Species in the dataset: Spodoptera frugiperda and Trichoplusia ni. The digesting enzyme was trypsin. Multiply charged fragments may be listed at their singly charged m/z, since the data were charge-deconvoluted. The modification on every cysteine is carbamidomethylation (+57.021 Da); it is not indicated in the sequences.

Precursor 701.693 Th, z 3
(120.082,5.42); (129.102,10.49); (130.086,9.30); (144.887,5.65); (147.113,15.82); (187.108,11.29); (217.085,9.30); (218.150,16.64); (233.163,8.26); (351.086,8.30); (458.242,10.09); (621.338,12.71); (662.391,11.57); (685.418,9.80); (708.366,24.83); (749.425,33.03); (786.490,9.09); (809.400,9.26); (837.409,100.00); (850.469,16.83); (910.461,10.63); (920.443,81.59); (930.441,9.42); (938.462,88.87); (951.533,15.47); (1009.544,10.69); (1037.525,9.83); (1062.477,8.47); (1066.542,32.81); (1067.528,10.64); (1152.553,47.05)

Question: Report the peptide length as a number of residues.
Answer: 19 residues long.

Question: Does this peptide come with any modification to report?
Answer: Yes, it bears oxidation on M15.

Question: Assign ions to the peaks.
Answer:
* 129.102 = y1-H2O
* 130.086 = y1-NH3
* 147.113 = y1
* 218.150 = y2
* 621.338 = b5
* 662.391 = y6
* 708.366 = b6
* 749.425 = y7
* 837.409 = b7
* 850.469 = y8
* 910.461 = a8
* 920.443 = b8-H2O
* 938.462 = b8
* 1037.525 = b9
* 1066.542 = y10
* 1152.553 = b10

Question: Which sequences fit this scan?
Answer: RYLTSSETVDTTSIM(ox)AIAK
Probability: 99%

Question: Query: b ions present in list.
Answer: b5, b6, b7, b8, b9 and b10.

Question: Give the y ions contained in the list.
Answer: y1, y2, y6, y7, y8 and y10.

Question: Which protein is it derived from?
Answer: Talin-1 isoform X1 (LOC113499982, A0A7E5W6Y1, Trichoplusia ni), residues 1190 to 1208.